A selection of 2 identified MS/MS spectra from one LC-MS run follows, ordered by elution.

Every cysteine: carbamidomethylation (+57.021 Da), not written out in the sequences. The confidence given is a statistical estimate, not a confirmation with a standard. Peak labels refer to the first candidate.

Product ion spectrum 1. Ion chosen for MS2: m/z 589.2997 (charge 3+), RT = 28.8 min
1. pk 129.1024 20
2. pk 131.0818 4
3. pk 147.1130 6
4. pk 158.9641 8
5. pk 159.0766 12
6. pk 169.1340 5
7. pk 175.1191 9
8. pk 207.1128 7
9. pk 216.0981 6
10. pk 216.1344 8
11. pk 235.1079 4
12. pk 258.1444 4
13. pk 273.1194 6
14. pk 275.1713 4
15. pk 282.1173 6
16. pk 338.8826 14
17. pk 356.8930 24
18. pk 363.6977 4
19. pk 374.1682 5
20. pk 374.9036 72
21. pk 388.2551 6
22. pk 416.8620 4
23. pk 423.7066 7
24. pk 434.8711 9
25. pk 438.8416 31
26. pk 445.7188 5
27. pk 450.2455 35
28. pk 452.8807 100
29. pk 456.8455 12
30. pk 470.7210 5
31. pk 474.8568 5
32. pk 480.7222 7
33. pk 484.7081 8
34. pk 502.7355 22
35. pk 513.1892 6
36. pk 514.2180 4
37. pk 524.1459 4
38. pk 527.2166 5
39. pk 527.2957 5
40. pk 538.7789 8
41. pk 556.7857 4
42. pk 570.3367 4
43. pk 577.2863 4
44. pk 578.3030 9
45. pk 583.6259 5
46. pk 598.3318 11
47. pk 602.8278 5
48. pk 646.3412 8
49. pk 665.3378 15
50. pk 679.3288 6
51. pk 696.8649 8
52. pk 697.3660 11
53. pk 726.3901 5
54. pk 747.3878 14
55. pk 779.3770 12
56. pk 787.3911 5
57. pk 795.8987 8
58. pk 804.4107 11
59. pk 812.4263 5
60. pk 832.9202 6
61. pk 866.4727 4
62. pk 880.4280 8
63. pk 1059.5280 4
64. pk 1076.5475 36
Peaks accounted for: {"131.0818": "a2", "159.0766": "b2", "175.1191": "y1", "273.1194": "b3", "374.1682": "b4", "450.2455": "y4", "538.7789": "y10++", "578.3030": "y5", "583.6259": "prec-NH3+++", "602.8278": "y11++", "646.3412": "y12++", "665.3378": "y6", "696.8649": "y13++", "697.3660": "y13++ isotope", "747.3878": "y14++", "779.3770": "y7", "787.3911": "b8", "795.8987": "y15-NH3++", "804.4107": "y15++", "832.9202": "y16++", "880.4280": "y8", "1059.5280": "y10-NH3", "1076.5475": "y10"}
Suggested sequence: TGNTTSKPVTNSQGAFR
Assignment confidence: high, 99%
Runners-up: n/a
Formula: C73H120N24O27; Precursor mass error: +1.0 ppm; Share of listed intensity explained: 34%; Peptide ends: one end was not made by the enzyme; Order not fixed by the main ion series: G14-F16

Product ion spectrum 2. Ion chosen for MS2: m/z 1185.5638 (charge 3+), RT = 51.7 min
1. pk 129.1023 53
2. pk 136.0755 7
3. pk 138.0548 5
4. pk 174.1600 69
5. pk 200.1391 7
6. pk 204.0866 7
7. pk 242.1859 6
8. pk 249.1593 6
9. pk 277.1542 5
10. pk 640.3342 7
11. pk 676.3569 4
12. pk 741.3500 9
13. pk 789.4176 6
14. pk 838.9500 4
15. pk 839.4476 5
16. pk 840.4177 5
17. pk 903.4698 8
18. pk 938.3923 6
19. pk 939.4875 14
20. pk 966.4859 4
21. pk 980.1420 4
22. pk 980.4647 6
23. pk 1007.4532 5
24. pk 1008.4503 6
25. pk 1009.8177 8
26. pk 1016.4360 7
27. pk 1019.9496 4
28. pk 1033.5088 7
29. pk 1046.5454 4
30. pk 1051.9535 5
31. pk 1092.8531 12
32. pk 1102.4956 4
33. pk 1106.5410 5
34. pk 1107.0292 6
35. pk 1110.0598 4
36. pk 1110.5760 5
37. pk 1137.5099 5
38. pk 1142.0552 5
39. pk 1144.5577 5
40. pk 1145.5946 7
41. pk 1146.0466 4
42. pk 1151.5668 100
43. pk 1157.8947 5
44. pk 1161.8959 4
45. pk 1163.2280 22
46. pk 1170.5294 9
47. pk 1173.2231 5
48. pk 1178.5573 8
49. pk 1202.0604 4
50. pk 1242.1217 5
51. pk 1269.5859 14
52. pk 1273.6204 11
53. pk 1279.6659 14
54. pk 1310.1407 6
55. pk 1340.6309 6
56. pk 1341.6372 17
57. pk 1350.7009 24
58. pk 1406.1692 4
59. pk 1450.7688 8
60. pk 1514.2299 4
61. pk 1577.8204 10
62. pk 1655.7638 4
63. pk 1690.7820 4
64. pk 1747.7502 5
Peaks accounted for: {"136.0755": "immonium Y", "200.1391": "internal AK", "249.1593": "a2", "277.1542": "b2", "640.3342": "y12++", "741.3500": "y7", "789.4176": "y16++", "838.9500": "y17++", "839.4476": "y17++ isotope", "840.4177": "y8", "903.4698": "y18++", "938.3923": "b17++", "939.4875": "y9", "1007.4532": "b9", "1008.4503": "b9 isotope", "1016.4360": "b19++", "1051.9535": "b20++", "1106.5410": "y22++", "1142.0552": "y23++", "1151.5668": "y11", "1163.2280": "prec-CH4SO+++", "1170.5294": "b10", "1178.5573": "prec-H2O+++", "1269.5859": "b11", "1279.6659": "y12", "1340.6309": "b12", "1341.6372": "y26++", "1350.7009": "y13", "1406.1692": "b27++", "1577.8204": "y16"}
Suggested sequence: YLSYSGAQHYVAM(+15.99)SGDEVGAVAKPDVVATSGSYR isolated at M+3
Assignment confidence: high, 99%
Runners-up: n/a
Formula: C155H235N41O53S; Share of listed intensity explained: 54%; Order not fixed by the main ion series: Y1-L2, S3-Q8, M13-D16, P24-D25, A28-R34

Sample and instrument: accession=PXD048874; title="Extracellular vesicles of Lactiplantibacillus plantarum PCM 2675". EVs from cells on MRS agar by differential centrifugation; 20 µg protein in SDS Tris buffer, sonicated, TCA precipitated, Trypsin/Lys-C digested; nanoLC (UltiMate 3000) with Q Exactive HF, data-dependent MS/MS. The sample: organism: Lactiplantibacillus plantarum; strain: PCM 2675; material: extracellular vesicles; medium: MRS agar. Protease for the digest: trypsin. Data acquired on Q Exactive HF.